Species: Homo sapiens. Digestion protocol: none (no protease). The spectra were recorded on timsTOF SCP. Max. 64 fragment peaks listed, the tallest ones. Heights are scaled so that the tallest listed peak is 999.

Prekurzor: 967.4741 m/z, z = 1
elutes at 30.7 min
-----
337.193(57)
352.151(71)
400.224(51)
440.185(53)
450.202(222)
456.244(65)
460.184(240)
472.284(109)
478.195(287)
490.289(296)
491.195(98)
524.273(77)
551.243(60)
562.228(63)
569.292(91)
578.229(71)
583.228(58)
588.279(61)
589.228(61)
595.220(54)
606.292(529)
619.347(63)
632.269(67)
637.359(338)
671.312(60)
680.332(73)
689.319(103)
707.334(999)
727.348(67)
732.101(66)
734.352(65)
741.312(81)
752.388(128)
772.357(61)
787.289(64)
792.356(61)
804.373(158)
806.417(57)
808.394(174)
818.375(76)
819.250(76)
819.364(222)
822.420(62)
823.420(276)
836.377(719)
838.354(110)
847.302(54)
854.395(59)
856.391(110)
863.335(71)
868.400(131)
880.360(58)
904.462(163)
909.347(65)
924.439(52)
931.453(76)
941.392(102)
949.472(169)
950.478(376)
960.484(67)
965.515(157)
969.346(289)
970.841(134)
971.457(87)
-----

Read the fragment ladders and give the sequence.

Precursor m/z = 967.4741, charge = 1+, neutral mass = 966.467 Da.

The y-ion series, read from the C-terminus, with a start of 19.018 (water plus a proton):
y? 490.289: +471.271 = unidentified residues
y? 637.359: +147.070 = F
y? 752.388: +115.029 = D
y? 823.420: +71.032 = A
Step from the final y ion to the whole peptide (MH+): 144.05 = a mass that would fit G + S

b series, N-terminal residue first, counted from a proton (1.007):
b? 478.195: +477.188 = unidentified residues
b? 606.292: +128.097 = K
b? 707.334: +101.042 = T
b? 836.377: +129.043 = E
Going from the last b ion to the whole peptide (MH+ minus water): 113.09 = L/I

These steps get as far as [gap 144.05]ADFKTEL, leaving the gaps open. I and L are not distinguished.

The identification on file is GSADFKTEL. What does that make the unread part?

GS accounts for the 144.05 gap (calc. 144.053).
The whole peptide comes to 966.466 Da, against 966.467 measured.

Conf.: confident
Fragment assignments:
- 490.289: y(4)
- 637.359: y(5)
- 752.388: y(6)
- 823.420: y(7)
- 478.195: b(5)
- 606.292: b(6)
- 707.334: b(7)
- 836.377: b(8)
- 472.284: y(4)-H2O
- 619.347: y(5)-H2O
- 460.184: b(5)-H2O
- 588.279: b(6)-H2O
- 689.319: b(7)-H2O
- 818.375: b(8)-H2O
- 819.364: b(8)-NH3
- 450.202: a(5)
- 808.394: a(8)
- 949.472: precursor-H2O